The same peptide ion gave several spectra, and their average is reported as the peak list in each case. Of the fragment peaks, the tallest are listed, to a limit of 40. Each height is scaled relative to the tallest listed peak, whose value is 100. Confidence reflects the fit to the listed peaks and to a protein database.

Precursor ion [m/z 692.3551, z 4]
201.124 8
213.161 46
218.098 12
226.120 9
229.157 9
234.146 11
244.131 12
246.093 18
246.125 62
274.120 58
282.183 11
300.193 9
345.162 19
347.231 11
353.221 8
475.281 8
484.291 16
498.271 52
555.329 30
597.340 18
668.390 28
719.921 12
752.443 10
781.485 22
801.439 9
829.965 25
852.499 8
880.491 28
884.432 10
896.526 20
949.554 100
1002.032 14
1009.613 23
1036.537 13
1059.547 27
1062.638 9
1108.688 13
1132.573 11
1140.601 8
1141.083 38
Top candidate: LVSWYDNETGYSN[Deamidated]KVLDLIAHISK
Chance of being right: 0.99
Other candidates: nothing close
PTMs: deamidation on N13
Calculated mass: 2765.3912 Da
Matched intensity: 57%
From protein: Glyceraldehyde-3-phosphate dehydrogenase A (gapA, P0A9B2)
Location: 308-331
Protein's organism: Escherichia coli
Stretches of unproven order: L1-V2, N7-E8, G10-Y11, S12-K14, D17-I19, S23-K24
Explained peaks: {"y2 +SK": 234.146, "y3 +I": 347.231, "y4 +H": 484.291, "y5 +A": 555.329, "y8 +DLI": 896.526, "y9 +L": 1009.613, "y10 +V": 1108.688, "y13^2 +SN[Deamidated]K": 719.921, "y15^2 +GY": 829.965, "y16^2 +T": 880.491, "y18^2 +NE": 1002.032, "y19^2 +D": 1059.547, "y20^2 +Y": 1141.083, "b2 +LV": 213.161, "b3 +S": 300.193, "y20-NH3^2": 1132.573, "b3-H2O": 282.183, "int. IS": 201.124, "int. N[Deamidated]K": 244.131, "int. SW-CO": 246.125, "int. SW": 274.120}

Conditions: The biological source of the sample is Escherichia coli. Method used for fragmentation: HCD.